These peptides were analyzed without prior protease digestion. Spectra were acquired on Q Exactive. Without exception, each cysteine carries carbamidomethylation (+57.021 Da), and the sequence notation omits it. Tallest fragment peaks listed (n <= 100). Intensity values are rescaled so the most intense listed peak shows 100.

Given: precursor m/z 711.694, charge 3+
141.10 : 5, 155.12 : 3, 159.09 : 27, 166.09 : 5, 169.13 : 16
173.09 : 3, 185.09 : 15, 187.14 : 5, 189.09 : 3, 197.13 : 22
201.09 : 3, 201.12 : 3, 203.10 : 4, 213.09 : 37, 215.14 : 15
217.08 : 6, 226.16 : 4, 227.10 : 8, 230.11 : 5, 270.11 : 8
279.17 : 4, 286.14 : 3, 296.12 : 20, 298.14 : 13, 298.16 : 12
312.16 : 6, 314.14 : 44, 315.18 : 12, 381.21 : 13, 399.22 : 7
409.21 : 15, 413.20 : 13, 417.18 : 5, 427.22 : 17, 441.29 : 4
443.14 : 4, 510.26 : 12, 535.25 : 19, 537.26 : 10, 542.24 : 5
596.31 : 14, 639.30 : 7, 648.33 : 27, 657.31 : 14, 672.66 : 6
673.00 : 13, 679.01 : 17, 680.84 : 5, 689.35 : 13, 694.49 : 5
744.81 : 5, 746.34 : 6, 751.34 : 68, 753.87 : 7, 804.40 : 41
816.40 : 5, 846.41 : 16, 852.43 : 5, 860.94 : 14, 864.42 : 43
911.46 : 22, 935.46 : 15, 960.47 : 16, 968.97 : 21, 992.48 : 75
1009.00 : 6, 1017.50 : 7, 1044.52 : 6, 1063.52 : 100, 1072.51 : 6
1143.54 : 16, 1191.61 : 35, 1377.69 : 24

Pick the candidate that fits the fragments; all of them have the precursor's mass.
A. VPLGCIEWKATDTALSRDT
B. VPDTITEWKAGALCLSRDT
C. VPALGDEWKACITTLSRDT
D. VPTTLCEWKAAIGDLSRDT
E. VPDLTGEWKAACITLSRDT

Answer: B

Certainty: secure, 99%
Annotation:
159.09  imm. W
169.13  a2
185.09  internal PD-CO
187.14  internal TI-CO
197.13  b2
201.12  internal LS
213.09  internal PD
215.14  internal TI
217.08  y2-H2O
296.12  internal PDT-H2O
312.16  b3
314.14  internal PDT
315.18  internal WK
413.20  b4
417.18  internal TEW
427.22  internal PDTI
596.31  y11++
657.31  internal PDTITE
680.84  y12-NH3++
689.35  y12++
751.34  y6
753.87  y13++
804.40  y14++
846.41  y7-H2O
852.43  y15-NH3++
860.94  y15++
864.42  y7
911.46  y16++
935.46  y8
968.97  y17++
992.48  y9
1009.00  y18-NH3++
1017.50  y18++
1063.52  y10
1191.61  y11
1377.69  y12